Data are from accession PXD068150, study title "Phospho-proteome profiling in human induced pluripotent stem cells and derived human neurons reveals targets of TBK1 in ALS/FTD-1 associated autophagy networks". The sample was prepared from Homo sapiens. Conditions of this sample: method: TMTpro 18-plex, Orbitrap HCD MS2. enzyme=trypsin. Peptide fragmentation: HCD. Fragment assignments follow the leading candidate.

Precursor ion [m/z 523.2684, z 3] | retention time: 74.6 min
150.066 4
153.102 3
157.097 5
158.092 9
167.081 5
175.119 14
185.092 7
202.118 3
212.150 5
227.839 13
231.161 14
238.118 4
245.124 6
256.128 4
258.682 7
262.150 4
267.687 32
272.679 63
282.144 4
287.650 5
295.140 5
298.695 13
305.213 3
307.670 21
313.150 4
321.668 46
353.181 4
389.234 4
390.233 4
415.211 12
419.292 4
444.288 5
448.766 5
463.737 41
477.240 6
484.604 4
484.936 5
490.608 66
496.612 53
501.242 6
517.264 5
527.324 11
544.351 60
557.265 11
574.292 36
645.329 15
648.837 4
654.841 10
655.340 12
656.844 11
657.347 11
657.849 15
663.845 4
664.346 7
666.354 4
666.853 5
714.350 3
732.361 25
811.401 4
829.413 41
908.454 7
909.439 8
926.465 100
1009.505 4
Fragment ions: 157.10: internal PS-28 | 158.09: y1-17 | 167.08: internal PS-18 | 175.12: y1 | 185.09: internal PS | 231.16: b1(2+) | 238.12: internal PSA-18 | 245.12: y2-17 | 256.13: internal PSA | 262.15: y2 | 272.68: b2-98(2+) | 282.14: internal PPS | 287.65: y5(2+) | 295.14: internal PSQ-18 | 305.21: cleaved tag | 313.15: internal PSQ | 321.67: b2(2+) | 353.18: internal PPSA | 415.21: y8(2+) | 448.77: b6-98(2+) | 463.74: y9(2+) | 477.24: y4 | 490.61: precursor-98(3+) | 517.26: precursor-18(3+) | 544.35: b2-98 | 557.27: y5-17 | 574.29: y5 | 645.33: y6 | 714.35: y7-18 | 732.36: y7 | 811.40: y8-18 | 829.41: y8 | 908.45: y9-18 | 909.44: y9-17 | 926.47: y9 | 1009.51: y10-98
Best candidate: [+304.2071]-RT[+79.9663]PPSAPSQSR
P(correct): 99%
Modified residues: a TMTpro tag on the N-terminus and phosphorylation on T2
Elemental formula: C56[13C]7H108N19[15N]2O23P
Theoretical neutral mass: 1566.7840 Da
Explained intensity: 70%
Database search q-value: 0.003
From protein: Serine/arginine repetitive matrix protein 2 (SRRM2, Q9UQ35)
Protein positions: 2408-2418
Termini: one end was not made by the enzyme